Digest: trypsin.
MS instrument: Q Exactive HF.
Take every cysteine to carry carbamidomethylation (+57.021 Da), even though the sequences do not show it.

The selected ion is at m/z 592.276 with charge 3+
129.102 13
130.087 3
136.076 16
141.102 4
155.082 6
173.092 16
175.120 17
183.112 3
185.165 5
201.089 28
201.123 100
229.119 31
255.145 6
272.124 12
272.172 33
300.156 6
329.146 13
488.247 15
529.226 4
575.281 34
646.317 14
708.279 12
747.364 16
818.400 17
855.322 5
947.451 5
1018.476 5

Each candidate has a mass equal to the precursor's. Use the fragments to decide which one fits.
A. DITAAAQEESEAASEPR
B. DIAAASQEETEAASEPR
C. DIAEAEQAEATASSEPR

C

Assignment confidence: very high, 99%
Marked peaks: y(1)+ 175.12, y(2)+ 272.17, y(4)+ 488.25, y(5)+ 575.28, y(6)+ 646.32, y(7)+ 747.36, y(8)+ 818.40, y(9)+ 947.45, y(10)+ 1018.48, b(2)+ 229.12, b(3)+ 300.16, y(2)-NH3+ 255.15, a(2)+ 201.12, internal AT-H2O 155.08, internal AT 173.09, internal AE 201.09, internal AEA 272.12, internal AEQ 329.15